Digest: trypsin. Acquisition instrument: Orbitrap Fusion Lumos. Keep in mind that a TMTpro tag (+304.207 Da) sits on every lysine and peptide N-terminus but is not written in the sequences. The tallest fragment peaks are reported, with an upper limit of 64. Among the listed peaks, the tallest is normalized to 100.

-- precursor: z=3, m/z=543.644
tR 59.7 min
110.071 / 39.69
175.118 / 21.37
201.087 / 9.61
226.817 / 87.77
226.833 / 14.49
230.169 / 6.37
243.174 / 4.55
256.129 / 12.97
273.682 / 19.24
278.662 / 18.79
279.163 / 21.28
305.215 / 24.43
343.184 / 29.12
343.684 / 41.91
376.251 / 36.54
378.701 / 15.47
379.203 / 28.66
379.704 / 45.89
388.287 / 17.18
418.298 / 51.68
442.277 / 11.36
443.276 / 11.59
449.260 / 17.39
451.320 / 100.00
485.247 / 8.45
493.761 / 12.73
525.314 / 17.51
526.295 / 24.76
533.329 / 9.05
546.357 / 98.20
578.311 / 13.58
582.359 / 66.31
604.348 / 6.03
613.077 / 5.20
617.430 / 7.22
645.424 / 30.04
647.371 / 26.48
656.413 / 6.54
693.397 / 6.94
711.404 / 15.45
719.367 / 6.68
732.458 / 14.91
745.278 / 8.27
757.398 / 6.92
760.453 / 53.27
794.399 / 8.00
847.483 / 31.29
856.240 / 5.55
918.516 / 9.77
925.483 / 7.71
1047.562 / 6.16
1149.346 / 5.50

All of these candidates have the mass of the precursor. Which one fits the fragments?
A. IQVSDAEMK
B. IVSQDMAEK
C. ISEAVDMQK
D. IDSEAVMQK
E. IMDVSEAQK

A

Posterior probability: 99%
Labelled peaks: tag ion = 305.22; b1 = 418.30; y1 = 451.32; b2 = 546.36; y2 = 582.36; a3 = 617.43; b3 = 645.42; y3-H2O = 693.40; y3 = 711.40; b4 = 732.46; b5 = 847.48; b6 = 918.52; b7 = 1047.56